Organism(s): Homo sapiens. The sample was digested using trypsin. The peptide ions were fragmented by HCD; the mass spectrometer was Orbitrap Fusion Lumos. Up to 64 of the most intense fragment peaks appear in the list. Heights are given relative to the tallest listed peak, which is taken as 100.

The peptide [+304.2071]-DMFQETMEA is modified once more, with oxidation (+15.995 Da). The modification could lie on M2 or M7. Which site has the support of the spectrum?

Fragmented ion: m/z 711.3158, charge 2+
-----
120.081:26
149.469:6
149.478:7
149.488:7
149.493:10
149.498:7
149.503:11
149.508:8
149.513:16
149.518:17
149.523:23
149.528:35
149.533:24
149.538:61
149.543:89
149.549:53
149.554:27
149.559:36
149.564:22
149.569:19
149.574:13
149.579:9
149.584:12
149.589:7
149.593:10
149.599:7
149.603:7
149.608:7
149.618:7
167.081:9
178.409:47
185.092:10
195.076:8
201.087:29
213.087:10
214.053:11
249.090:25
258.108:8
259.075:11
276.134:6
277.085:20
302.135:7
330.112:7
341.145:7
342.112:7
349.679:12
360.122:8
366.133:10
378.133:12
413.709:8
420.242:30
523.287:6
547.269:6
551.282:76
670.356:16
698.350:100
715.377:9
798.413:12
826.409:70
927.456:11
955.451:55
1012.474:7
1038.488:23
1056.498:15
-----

The site turns out to be M7: [+304.2071]-DMFQETM[+15.9949]EA. Putting the modification on M7 matches b2 at 551.282, b3 at 698.350 and b4 at 826.409; putting it on M2 does not.

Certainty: 0.99
Fragment assignments: 366.133 (y3); 420.242 (b1); 551.282 (b2); 698.350 (b3); 826.409 (b4); 955.451 (b5); 1056.498 (b6); 201.087 (y2-H2O); 302.135 (y3-CH4SO); 1038.488 (b6-H2O); 523.287 (a2); 670.356 (a3); 798.413 (a4); 927.456 (a5); 360.122 (int(ETM[+15.9949]-H2O)); 378.133 (int(ETM[+15.9949])); 120.081 (imm. F)